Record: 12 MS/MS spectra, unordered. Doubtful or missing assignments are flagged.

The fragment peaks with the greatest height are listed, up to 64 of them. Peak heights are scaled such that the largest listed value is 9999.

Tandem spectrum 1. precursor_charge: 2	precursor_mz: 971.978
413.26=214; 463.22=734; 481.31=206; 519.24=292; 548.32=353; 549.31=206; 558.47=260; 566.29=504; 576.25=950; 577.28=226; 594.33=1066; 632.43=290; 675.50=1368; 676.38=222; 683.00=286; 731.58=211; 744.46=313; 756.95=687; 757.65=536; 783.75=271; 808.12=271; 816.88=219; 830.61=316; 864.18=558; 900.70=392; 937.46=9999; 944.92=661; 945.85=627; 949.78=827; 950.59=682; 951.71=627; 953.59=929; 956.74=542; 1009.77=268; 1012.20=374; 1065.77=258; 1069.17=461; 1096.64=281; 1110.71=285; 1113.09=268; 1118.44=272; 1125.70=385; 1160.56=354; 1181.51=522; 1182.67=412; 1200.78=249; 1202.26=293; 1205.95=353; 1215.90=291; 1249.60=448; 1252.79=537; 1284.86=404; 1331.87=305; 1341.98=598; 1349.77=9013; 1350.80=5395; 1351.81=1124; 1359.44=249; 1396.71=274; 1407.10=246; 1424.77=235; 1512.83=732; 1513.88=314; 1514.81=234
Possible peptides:
#1 TDITYPAGFMDVISID[Carbamidomethyl]K	65%
#2 TDITYPAGFMDVISIDK[Carbamidomethyl]	5%
Localization is not certain.
Fragment annotation, taking the likeliest candidate:
m/z 413.26: b4-H2O
m/z 519.24: y4
m/z 566.29: a5
m/z 576.25: b5-H2O
m/z 594.33: b5
m/z 632.43: y5
m/z 675.50: y12++
m/z 731.58: y6
m/z 744.46: b7-H2O
m/z 756.95: y13++
m/z 1252.79: y11
m/z 1349.77: y12
m/z 1350.80: y12 13C
m/z 1396.71: a13
m/z 1424.77: b13
m/z 1512.83: y13
m/z 1513.88: y13 13C

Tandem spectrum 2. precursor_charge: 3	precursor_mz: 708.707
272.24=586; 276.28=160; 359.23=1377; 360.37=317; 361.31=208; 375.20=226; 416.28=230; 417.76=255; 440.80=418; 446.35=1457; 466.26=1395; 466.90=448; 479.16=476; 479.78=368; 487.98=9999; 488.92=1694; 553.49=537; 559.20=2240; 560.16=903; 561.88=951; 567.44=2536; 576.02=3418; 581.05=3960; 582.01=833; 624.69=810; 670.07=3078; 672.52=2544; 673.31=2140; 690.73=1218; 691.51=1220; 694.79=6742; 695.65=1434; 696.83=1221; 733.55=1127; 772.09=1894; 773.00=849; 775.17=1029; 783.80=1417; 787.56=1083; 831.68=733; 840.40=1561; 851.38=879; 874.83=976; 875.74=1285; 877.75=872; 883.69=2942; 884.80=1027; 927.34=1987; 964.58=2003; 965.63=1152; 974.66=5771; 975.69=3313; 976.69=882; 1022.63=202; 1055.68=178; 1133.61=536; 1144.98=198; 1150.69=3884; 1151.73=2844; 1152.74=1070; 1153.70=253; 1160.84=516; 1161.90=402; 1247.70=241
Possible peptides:
#1 FKEANNFLWPFK[Carbamyl]LSSPR	90%
Theoretical neutral mass: 2123.0952 Da
Fragment annotation:
m/z 272.24: y2
m/z 276.28: b2
m/z 359.23: y3
m/z 360.37: y3 13C
m/z 446.35: y4
m/z 487.98: y8++
m/z 576.02: b9++
m/z 581.05: y9++
m/z 624.69: b10++
m/z 783.80: b12++
m/z 840.40: b13++
m/z 883.69: b14++
m/z 927.34: b15++
m/z 964.58: b8
m/z 965.63: b8 13C
m/z 974.66: y8
m/z 1133.61: b9-NH3
m/z 1150.69: b9
m/z 1151.73: b9 13C
m/z 1160.84: y9
m/z 1161.90: y9 13C
m/z 1247.70: b10

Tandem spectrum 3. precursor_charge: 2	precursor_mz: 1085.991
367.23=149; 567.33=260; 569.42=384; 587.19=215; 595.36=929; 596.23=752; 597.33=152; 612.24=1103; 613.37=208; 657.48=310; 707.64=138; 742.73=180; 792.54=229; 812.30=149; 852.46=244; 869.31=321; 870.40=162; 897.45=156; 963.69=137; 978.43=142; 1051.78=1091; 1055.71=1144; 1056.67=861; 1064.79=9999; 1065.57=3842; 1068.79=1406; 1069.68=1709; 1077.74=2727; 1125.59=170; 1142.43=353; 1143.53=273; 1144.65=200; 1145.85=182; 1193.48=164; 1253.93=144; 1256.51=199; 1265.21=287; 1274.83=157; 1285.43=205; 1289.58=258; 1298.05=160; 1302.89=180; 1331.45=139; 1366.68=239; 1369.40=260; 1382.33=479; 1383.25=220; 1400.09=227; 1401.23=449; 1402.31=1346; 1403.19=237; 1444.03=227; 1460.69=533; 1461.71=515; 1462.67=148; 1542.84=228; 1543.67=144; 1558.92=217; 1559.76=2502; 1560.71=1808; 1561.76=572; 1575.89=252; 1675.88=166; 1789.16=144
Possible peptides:
#1 [Carbamyl]-ALRLDVGNFSWGSEC[Carbamidomethyl]C[Carbamidomethyl]TR	85%
Theoretical neutral mass: 2169.9684 Da
Fragment annotation:
m/z 367.23: b3-NH3
m/z 595.36: b5-NH3
m/z 612.24: b5
m/z 613.37: b5 13C
m/z 812.30: y6
m/z 852.46: y7-NH3
m/z 869.31: y7
m/z 870.40: y7 13C
m/z 1055.71: y8
m/z 1056.67: y8 13C
m/z 1142.43: y9
m/z 1143.53: y9 13C
m/z 1289.58: y10
m/z 1460.69: y12
m/z 1461.71: y12 13C
m/z 1558.92: b14-NH3
m/z 1559.76: y13
m/z 1560.71: y13 13C
m/z 1575.89: b14

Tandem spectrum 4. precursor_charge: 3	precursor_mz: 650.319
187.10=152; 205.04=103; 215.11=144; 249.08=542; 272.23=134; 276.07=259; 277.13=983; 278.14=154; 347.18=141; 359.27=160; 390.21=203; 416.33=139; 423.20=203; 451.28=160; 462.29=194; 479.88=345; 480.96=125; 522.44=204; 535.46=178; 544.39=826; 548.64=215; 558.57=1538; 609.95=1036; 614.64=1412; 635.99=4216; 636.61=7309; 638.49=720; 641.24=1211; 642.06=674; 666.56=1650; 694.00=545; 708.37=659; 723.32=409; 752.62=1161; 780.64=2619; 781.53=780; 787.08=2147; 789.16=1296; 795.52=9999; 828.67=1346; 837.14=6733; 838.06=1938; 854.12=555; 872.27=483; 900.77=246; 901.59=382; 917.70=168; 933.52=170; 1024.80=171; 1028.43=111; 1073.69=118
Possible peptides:
#1 FELGK[Carbamyl]LMELHGEGSSSGK	85%
Theoretical neutral mass: 1947.9360 Da
Fragment annotation:
m/z 249.08: a2
m/z 277.13: b2
m/z 390.21: b3
m/z 423.20: y9++
m/z 479.88: y10++
m/z 522.44: y6
m/z 558.57: y16+++
m/z 609.95: y12++
m/z 641.24: b11-H2O++ or b11-NH3++
m/z 666.56: y13++
m/z 708.37: y8
m/z 780.64: y15++
m/z 837.14: y16++
m/z 901.59: y17++

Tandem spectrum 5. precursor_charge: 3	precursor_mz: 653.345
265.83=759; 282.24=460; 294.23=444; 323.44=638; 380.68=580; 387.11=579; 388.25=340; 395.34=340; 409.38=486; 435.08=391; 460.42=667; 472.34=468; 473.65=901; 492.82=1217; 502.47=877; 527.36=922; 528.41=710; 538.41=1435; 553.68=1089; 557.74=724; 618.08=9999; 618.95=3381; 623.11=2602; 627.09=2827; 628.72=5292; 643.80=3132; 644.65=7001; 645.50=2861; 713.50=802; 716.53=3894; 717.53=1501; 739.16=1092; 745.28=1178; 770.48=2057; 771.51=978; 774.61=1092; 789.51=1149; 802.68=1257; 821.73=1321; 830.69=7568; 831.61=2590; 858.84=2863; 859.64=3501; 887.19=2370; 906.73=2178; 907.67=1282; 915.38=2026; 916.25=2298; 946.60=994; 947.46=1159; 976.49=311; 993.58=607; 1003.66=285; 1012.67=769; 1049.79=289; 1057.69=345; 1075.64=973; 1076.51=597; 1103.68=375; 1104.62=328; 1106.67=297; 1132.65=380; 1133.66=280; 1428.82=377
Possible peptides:
#1 [Carbamidomethyl]-KILDSVGIEADDDRLNK	50%
#2 KILD[Carbamidomethyl]SVGIEADDDRLNK	10%
#3 K[Carbamidomethyl]ILDSVGIEADDDRLNK	10%
Localization is not certain.
Fragment annotation, taking the likeliest candidate:
m/z 265.83: y4++
m/z 282.24: b2-NH3
m/z 323.44: y5++
m/z 380.68: y6++
m/z 395.34: b3-NH3
m/z 473.65: y8++
m/z 527.36: b4
m/z 538.41: y9++
m/z 623.11: y11++
m/z 713.50: b6
m/z 716.53: y13++
m/z 770.48: b7
m/z 771.51: b7 13C
m/z 830.69: y15++
m/z 887.19: y16++
m/z 906.73: b16++
m/z 946.60: y8
m/z 1012.67: b9
m/z 1075.64: y9
m/z 1076.51: y9 13C
m/z 1428.82: b13

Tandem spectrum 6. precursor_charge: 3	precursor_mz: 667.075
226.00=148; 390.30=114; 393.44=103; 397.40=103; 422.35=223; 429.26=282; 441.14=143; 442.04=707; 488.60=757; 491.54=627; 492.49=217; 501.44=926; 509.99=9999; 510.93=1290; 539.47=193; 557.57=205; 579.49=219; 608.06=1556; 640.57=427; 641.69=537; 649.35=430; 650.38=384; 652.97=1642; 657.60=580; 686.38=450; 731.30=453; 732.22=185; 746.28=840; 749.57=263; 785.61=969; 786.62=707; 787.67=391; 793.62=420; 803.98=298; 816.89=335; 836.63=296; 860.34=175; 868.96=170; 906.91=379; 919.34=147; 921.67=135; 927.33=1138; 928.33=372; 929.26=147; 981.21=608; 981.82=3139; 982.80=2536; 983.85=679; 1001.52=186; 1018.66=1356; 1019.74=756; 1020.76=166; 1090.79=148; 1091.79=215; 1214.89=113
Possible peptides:
#1 KAIIIFVPVPQLK[Carbamyl]SFQK	90%
Theoretical neutral mass: 1998.2030 Da
Fragment annotation:
m/z 422.35: y3
m/z 442.04: b8++
m/z 491.54: b9++
m/z 509.99: y8++
m/z 608.06: y10++
m/z 657.60: y11++
m/z 686.38: b6
m/z 731.30: y12++
m/z 746.28: b13++
m/z 785.61: b7
m/z 793.62: y6
m/z 927.33: b16++ or y16-H2O++
m/z 981.82: b9
m/z 1018.66: y8
m/z 1019.74: y8 13C

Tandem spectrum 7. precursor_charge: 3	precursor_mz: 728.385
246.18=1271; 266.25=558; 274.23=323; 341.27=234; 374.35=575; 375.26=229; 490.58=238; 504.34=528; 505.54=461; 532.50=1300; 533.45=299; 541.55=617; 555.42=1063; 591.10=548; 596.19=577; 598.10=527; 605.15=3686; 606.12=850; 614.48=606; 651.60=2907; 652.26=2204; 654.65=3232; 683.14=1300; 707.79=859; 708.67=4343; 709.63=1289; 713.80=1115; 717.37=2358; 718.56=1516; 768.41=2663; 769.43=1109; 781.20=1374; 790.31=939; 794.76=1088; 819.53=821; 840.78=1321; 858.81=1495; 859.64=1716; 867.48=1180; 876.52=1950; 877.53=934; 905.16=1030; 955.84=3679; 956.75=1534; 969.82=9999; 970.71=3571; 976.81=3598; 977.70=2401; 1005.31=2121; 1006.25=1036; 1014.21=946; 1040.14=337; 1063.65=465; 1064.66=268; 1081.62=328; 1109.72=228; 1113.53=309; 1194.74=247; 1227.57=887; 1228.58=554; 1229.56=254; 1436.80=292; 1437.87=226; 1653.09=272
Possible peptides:
#1 [Carbamidomethyl]-GPVREGDVLTLLESEREAR	45%
Fragment annotation:
m/z 246.18: y2
m/z 266.25: y4++
m/z 374.35: y6++
m/z 532.50: b10-H2O++
m/z 541.55: b10++
m/z 596.19: b5
m/z 598.10: b11++
m/z 654.65: b12++
m/z 708.67: y12++
m/z 768.41: b7
m/z 769.43: b7 13C
m/z 794.76: y14++
m/z 858.81: y15++
m/z 867.48: b8
m/z 876.52: y7
m/z 877.53: y7 13C
m/z 905.16: b16++
m/z 969.82: b17++
m/z 1005.31: b18++
m/z 1063.65: b10-H2O
m/z 1064.66: b10-H2O 13C
m/z 1081.62: b10
m/z 1194.74: b11
m/z 1436.80: b13
m/z 1437.87: b13 13C
m/z 1653.09: b15

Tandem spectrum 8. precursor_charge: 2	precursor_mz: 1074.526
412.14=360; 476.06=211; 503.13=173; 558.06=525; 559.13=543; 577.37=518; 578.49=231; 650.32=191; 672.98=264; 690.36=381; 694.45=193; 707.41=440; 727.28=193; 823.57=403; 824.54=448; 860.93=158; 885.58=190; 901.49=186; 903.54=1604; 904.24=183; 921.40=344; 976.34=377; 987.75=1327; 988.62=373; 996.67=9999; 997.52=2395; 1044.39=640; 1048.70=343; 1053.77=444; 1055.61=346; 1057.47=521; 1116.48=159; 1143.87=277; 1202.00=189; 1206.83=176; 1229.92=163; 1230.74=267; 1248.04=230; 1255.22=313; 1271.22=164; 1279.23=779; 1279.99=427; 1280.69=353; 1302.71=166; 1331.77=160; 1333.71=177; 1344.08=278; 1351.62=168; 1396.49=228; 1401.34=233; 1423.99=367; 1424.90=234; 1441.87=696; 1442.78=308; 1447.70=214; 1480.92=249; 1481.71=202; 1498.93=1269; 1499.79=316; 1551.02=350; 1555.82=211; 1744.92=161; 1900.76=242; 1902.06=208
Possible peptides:
#1 [Carbamyl]-IWC[Carbamidomethyl]FGPDGTGPNILTDITK	85%
Theoretical neutral mass: 2147.0357 Da
Fragment annotation:
m/z 577.37: y5
m/z 578.49: y5 13C
m/z 650.32: b4
m/z 672.98: y13++
m/z 707.41: b5
m/z 823.57: y16++
m/z 901.49: b7-H2O
m/z 903.54: y17++
m/z 976.34: b8
m/z 987.75: y18-H2O++
m/z 996.67: y18++
m/z 1053.77: y10-H2O
m/z 1116.48: b10-H2O
m/z 1423.99: y14-H2O
m/z 1441.87: y14
m/z 1442.78: y14 13C
m/z 1480.92: y15-H2O
m/z 1498.93: y15
m/z 1499.79: y15 13C

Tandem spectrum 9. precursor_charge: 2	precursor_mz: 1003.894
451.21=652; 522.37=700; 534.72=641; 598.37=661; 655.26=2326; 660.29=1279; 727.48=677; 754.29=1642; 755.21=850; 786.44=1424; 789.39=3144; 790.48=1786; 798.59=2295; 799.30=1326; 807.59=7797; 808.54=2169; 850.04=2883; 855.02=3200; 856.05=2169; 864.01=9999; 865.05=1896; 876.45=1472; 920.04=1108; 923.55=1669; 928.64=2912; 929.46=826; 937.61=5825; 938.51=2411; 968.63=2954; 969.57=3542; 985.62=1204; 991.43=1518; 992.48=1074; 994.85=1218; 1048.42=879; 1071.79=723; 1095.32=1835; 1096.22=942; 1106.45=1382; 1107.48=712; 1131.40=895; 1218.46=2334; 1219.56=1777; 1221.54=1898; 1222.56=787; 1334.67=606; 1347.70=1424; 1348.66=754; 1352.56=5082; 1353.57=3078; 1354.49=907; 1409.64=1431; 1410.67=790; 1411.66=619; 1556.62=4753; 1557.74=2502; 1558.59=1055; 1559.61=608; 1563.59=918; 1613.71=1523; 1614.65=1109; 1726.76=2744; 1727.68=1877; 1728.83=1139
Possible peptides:
#1 [Carbamidomethyl]-KEESEESDDDMGFGLFD	45%
#2 KEE[Carbamidomethyl]SEESDDDMGFGLFD	10%
#3 KE[Carbamidomethyl]ESEESDDDMGFGLFD	10%
#4 K[Carbamidomethyl]EESEESDDDMGFGLFD	5%
Localization is not certain.
Fragment annotation, taking the likeliest candidate:
m/z 451.21: y4
m/z 598.37: y5
m/z 655.26: y6
m/z 660.29: b5
m/z 786.44: y7
m/z 789.39: b6
m/z 790.48: b6 13C
m/z 807.59: b14++
m/z 855.02: b15-H2O++
m/z 864.01: b15++
m/z 876.45: b7
m/z 937.61: b16++
m/z 991.43: b8
m/z 992.48: b8 13C
m/z 994.85: precursor-H2O++
m/z 1106.45: b9
m/z 1107.48: b9 13C
m/z 1131.40: y10
m/z 1218.46: y11
m/z 1219.56: y11 13C
m/z 1221.54: b10
m/z 1222.56: b10 13C
m/z 1334.67: b11-H2O
m/z 1347.70: y12
m/z 1348.66: y12 13C
m/z 1352.56: b11
m/z 1353.57: b11 13C
m/z 1409.64: b12
m/z 1410.67: b12 13C
m/z 1556.62: b13
m/z 1557.74: b13 13C
m/z 1563.59: y14
m/z 1613.71: b14
m/z 1614.65: b14 13C
m/z 1726.76: b15
m/z 1727.68: b15 13C

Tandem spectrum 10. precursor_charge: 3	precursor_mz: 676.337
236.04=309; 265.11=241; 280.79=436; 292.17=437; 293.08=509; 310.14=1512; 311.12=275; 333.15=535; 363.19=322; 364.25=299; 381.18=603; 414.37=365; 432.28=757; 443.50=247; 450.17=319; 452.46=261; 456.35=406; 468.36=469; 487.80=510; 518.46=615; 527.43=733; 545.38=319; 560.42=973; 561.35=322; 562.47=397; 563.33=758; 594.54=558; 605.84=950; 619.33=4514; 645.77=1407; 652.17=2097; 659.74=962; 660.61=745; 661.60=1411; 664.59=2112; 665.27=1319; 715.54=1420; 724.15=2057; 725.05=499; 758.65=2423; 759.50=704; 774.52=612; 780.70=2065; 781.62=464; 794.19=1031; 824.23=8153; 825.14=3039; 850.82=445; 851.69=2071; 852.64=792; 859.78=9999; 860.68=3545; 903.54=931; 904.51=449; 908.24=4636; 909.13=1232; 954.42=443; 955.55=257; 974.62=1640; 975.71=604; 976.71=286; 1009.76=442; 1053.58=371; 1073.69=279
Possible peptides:
#1 [Carbamidomethyl]-DHASIQMNVAEVDKVTGR	45%
#2 DH[Carbamidomethyl]ASIQMNVAEVDKVTGR	20%
#3 D[Carbamidomethyl]HASIQMNVAEVDKVTGR	5%
Localization is not certain.
Fragment annotation, taking the likeliest candidate:
m/z 292.17: b2-H2O
m/z 310.14: b2
m/z 333.15: y3
m/z 363.19: b3-H2O
m/z 381.18: b3
m/z 414.37: y4-H2O
m/z 432.28: y4
m/z 450.17: b4-H2O
m/z 468.36: b4
m/z 487.80: y9++
m/z 527.43: b9++
m/z 560.42: y5
m/z 561.35: y5 13C
m/z 594.54: y11++
m/z 619.33: y17+++
m/z 659.74: y12++
m/z 724.15: y13++
m/z 774.52: y7
m/z 780.70: y14++
m/z 824.23: y15++
m/z 859.78: y16++
m/z 903.54: y8
m/z 904.51: y8 13C
m/z 954.42: b8
m/z 955.55: b8 13C
m/z 974.62: y9
m/z 975.71: y9 13C
m/z 1053.58: b9
m/z 1073.69: y10

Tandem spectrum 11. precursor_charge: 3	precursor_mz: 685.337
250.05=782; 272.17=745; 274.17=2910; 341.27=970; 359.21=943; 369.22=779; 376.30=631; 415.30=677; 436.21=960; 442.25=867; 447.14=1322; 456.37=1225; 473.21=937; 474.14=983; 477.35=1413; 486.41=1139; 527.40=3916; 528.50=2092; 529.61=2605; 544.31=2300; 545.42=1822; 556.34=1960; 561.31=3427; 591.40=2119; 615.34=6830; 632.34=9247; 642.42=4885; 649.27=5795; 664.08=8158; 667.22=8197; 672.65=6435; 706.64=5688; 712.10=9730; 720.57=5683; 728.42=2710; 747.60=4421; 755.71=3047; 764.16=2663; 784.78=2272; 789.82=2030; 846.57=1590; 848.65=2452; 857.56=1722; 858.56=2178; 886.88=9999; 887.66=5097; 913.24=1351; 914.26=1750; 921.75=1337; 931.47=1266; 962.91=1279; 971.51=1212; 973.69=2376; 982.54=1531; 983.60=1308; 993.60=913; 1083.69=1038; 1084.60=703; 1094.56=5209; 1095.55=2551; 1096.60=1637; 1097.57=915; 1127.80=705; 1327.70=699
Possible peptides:
#1 KVWLDPNETNEIAN[Ammonia-loss]ANSR	30%
#2 KVWLDPNETN[Ammonia-loss]EIANANSR	10%
#3 KVWLDPNETNEIANAN[Ammonia-loss]SR	10%
Localization is not certain.
Fragment annotation, taking the likeliest candidate:
m/z 359.21: y3-NH3
m/z 376.30: y3
m/z 447.14: y4
m/z 477.35: y9-H2O++
m/z 486.41: y9++
m/z 527.40: b4
m/z 544.31: y5
m/z 615.34: y6
m/z 642.42: b5
m/z 664.08: b11++
m/z 706.64: y13++
m/z 720.57: b12++
m/z 728.42: y7
m/z 857.56: y8
m/z 914.26: y16++
m/z 931.47: b17-H2O++
m/z 971.51: y9
m/z 982.54: b8
m/z 1083.69: b9
m/z 1084.60: b9 13C

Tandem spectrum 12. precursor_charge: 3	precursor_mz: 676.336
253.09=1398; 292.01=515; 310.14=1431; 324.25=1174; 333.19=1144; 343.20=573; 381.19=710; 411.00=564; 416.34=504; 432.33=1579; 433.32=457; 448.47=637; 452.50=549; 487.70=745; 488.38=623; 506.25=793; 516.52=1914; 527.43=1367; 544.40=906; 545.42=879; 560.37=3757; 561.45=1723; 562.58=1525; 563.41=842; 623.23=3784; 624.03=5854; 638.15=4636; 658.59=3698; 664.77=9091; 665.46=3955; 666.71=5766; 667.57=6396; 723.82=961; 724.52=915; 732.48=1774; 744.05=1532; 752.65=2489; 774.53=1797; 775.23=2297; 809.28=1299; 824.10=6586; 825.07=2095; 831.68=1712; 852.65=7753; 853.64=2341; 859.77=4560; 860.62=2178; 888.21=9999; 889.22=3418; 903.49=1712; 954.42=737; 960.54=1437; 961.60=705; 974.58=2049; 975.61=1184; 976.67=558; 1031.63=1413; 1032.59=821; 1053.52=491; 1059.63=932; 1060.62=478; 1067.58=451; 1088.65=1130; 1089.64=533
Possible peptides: unidentified

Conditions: Species in the dataset: Homo sapiens and Mus musculus. Enzyme: trypsin. Fragments were measured at unit resolution, so match them within 0.5 m/z.